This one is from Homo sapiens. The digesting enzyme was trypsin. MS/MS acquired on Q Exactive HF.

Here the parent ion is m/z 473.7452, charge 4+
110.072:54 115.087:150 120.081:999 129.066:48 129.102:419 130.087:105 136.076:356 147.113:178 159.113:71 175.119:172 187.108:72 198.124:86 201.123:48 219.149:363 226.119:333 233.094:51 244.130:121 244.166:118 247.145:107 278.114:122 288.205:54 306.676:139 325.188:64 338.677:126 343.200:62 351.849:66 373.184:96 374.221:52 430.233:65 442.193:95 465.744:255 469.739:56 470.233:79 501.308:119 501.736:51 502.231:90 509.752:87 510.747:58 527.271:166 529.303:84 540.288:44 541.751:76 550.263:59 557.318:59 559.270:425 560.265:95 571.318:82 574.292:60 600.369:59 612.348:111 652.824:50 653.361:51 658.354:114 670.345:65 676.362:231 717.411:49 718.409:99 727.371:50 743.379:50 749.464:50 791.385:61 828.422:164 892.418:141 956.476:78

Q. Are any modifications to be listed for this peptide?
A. Yep: oxidation on M12.

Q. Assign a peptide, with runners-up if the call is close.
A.
* FVDKVSVPQTDM(+15.99)RPEK | 99%

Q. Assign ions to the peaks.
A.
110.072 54 ?
115.087 150 ?
120.081 999 imm F
129.066 48 ?
129.102 419 y1-H2O
130.087 105 y1-NH3
136.076 356 ?
147.113 178 y1
159.113 71 ?
175.119 172 ?
187.108 72 y3 2+
198.124 86 ?
201.123 48 ?
219.149 363 a2
226.119 333 y5 3+
233.094 51 ?
244.130 121 DK internal
244.166 118 ?
247.145 107 b2
278.114 122 ?
288.205 54 ?
306.676 139 y5-CH4SO 2+
325.188 64 VPQ internal
338.677 126 y5 2+
343.200 62 VDK internal
351.849 66 ?
373.184 96 y9 3+
374.221 52 ?
430.233 65 DKVS internal
442.193 95 PQTD internal
465.744 255 ?
469.739 56 ?
470.233 79 ?
501.308 119 ?
501.736 51 y8-H2O 2+
502.231 90 y8-NH3 2+
509.752 87 ?
510.747 58 y8 2+
527.271 166 y9-CH4SO 2+
529.303 84 y4
540.288 44 ?
541.751 76 ?
550.263 59 y9-H2O 2+
557.318 59 ?
559.270 425 y9 2+
560.265 95 ?
571.318 82 b5-H2O
574.292 60 ?
600.369 59 ?
612.348 111 y5-CH4SO
652.824 50 ?
653.361 51 ?
658.354 114 b6-H2O
670.345 65 ?
676.362 231 b6
717.411 49 ?
718.409 99 ?
727.371 50 y6-CH4SO
743.379 50 ?
749.464 50 ?
791.385 61 y6
828.422 164 y7-CH4SO
892.418 141 y7
956.476 78 y8-CH4SO

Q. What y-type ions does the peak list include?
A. y1, y3, y4, y5, y6, y7, y8 and y9.

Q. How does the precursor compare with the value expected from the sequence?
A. The mass error is +0.4 ppm, as the calculated m/z is 473.7450.

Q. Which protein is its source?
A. Integrin beta-4 (ITGB4, P16144), residues 174 to 189.